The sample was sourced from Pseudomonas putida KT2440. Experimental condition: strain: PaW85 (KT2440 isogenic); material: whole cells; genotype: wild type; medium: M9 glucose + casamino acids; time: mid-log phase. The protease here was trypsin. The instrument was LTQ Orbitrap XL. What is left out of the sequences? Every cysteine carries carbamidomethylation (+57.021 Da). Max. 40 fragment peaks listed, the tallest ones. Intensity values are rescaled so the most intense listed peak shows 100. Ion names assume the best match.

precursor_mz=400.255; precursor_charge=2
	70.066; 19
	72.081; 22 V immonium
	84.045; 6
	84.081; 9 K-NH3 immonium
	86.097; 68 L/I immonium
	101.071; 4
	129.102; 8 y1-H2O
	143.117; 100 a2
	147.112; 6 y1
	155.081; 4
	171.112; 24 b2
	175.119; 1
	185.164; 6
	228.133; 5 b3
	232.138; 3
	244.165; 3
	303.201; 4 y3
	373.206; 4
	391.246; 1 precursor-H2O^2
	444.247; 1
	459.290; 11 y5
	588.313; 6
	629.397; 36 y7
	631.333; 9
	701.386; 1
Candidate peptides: {"GLGLGVGVK": "98%"}
Modifications: none | Formula: C36H66N10O10 | Monoisotopic mass: 798.4963 Da | Share of listed intensity explained: 81% | Cleavages seen: 5 of 8 | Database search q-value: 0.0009 | Source protein: Metal-pseudopaline receptor CntO (PP_3155, Q88I46) | Protein positions: 628-636 | Protein's organism: Pseudomonas putida